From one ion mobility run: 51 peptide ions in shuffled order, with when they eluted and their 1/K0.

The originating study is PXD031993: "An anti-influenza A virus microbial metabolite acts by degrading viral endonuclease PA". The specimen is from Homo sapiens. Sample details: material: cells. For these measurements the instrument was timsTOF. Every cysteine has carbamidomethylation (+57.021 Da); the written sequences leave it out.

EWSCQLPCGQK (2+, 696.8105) RT 27.6 min; 1/K0 = 0.983
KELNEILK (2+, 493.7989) RT 22.9 min; 1/K0 = 0.838
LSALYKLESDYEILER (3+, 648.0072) RT 65.5 min; 1/K0 = 0.855
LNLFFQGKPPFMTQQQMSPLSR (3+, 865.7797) RT 75.3 min; 1/K0 = 0.966
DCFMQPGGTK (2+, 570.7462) RT 20.6 min; 1/K0 = 0.877
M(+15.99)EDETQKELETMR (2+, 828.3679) RT 19.7 min; 1/K0 = 1.057
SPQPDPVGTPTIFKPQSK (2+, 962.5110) RT 38.4 min; 1/K0 = 1.143
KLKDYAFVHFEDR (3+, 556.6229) RT 32.4 min; 1/K0 = 0.862
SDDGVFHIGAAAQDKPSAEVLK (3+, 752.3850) RT 41.7 min; 1/K0 = 0.932
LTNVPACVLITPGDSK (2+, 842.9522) RT 52.1 min; 1/K0 = 1.089
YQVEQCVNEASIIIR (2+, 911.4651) RT 53.4 min; 1/K0 = 1.117
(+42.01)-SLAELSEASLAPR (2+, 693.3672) RT 30.2 min; 1/K0 = 1.025
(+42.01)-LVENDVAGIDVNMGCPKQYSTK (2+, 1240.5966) RT 53.1 min; 1/K0 = 1.282
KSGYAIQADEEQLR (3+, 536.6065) RT 22.6 min; 1/K0 = 0.839
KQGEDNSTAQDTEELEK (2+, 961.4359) RT 9.6 min; 1/K0 = 1.112
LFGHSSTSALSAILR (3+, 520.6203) RT 55.8 min; 1/K0 = 0.791
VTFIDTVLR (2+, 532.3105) RT 61.4 min; 1/K0 = 0.865
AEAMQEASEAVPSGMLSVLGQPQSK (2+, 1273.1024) RT 69.6 min; 1/K0 = 1.308
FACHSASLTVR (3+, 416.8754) RT 16.4 min; 1/K0 = 0.780
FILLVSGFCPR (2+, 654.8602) RT 76.1 min; 1/K0 = 0.952
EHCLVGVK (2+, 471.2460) RT 10.7 min; 1/K0 = 0.845
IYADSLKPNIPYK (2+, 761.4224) RT 38.9 min; 1/K0 = 1.081
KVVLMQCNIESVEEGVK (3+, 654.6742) RT 44.1 min; 1/K0 = 0.842
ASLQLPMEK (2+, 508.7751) RT 39.1 min; 1/K0 = 0.858
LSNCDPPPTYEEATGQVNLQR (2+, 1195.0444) RT 38.1 min; 1/K0 = 1.242
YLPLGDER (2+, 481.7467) RT 28.6 min; 1/K0 = 0.848
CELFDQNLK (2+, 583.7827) RT 36.6 min; 1/K0 = 0.913
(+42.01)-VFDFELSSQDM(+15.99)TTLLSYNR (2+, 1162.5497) RT 63.1 min; 1/K0 = 1.294
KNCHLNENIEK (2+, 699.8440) RT 7.0 min; 1/K0 = 0.983
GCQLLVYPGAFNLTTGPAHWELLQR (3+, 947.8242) RT 81.5 min; 1/K0 = 1.037
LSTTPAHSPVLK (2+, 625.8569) RT 16.9 min; 1/K0 = 1.009
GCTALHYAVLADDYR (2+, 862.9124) RT 42.3 min; 1/K0 = 1.125
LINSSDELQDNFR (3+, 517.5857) RT 34.5 min; 1/K0 = 0.795
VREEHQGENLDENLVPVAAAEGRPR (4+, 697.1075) RT 32.2 min; 1/K0 = 0.963
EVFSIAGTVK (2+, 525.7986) RT 42.3 min; 1/K0 = 0.860
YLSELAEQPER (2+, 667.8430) RT 29.6 min; 1/K0 = 0.956
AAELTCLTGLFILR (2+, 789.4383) RT 85.2 min; 1/K0 = 1.084
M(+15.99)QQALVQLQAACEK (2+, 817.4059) RT 33.8 min; 1/K0 = 1.079
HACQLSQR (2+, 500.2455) RT 6.6 min; 1/K0 = 0.845
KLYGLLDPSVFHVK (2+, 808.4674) RT 60.1 min; 1/K0 = 1.097
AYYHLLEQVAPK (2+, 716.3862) RT 42.1 min; 1/K0 = 1.058
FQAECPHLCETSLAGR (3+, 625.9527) RT 33.1 min; 1/K0 = 0.837
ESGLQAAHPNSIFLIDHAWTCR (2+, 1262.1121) RT 59.2 min; 1/K0 = 1.339
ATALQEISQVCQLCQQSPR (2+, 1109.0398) RT 56.9 min; 1/K0 = 1.227
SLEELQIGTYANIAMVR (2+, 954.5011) RT 73.9 min; 1/K0 = 1.162
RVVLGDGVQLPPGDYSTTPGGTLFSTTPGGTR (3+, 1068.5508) RT 65.8 min; 1/K0 = 1.074
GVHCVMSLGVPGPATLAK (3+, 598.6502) RT 50.2 min; 1/K0 = 0.850
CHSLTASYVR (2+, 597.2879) RT 13.9 min; 1/K0 = 0.942
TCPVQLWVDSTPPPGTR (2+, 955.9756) RT 57.4 min; 1/K0 = 1.140
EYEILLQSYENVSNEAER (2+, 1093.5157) RT 64.4 min; 1/K0 = 1.222
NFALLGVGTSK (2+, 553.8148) RT 52.3 min; 1/K0 = 0.885